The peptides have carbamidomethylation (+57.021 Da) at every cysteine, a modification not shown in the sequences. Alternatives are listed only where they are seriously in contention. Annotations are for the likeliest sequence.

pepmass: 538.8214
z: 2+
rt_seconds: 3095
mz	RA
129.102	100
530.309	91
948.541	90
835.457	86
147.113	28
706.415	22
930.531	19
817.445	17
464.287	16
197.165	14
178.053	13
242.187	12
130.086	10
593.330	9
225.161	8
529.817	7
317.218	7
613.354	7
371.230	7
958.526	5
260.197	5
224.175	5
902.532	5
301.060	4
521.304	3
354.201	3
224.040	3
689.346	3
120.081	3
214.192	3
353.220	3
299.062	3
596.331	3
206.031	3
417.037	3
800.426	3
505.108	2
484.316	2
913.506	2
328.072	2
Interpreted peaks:
ion	m/z
y1+ +K	147.11
y2+ +L	260.20
y3+ +G	317.22
y4+ +F	464.29
y5+ +E	593.33
y6+ +L	706.42
y7+ +E	835.46
y8+ +L	948.54
b2+ +KL	242.19
b3+ +E	371.23
b4+ +L	484.32
b5+ +E	613.35
b7+ +FG	817.45
b8+ +L	930.53
y1-H2O+	129.10
y1-NH3+	130.09
b2-H2O+	224.18
b2-NH3+	225.16
b3-H2O+	353.22
b3-NH3+	354.20
b5-NH3+	596.33
b7-NH3+	800.43
b8-NH3+	913.51
a2+	214.19
a8+	902.53
precursor-H2O++	529.82
precursor-NH3++	530.31
immonium F	120.08
Ranked matches:
  KLELEFGLK | 0.99
Modifications: none
Chemical formula: C51H85N11O14
Matched intensity: 91%
Bonds covered: 8 of 8
From protein: Pre-mRNA-splicing factor cwf2 (cwf2, P87126)
Position in protein: 296-304
Residues whose order the peaks leave open: none

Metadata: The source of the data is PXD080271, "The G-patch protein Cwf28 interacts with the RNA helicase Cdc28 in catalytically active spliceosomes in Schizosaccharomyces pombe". The sample was sourced from Schizosaccharomyces pombe. Conditions of this sample: strain: h- cwf28-TAP::KanMX4; genotype: Cwf28 C-terminally TAP-tagged; material: tandem affinity purification eluate from cells; treatment: bait: Cwf28-TAP; medium: YE + 5S, 32 °C; extract: tandem affinity purification, tryptic digest. Enzyme: trypsin. Recorded with HCD fragmentation (instrument: LTQ Orbitrap Elite).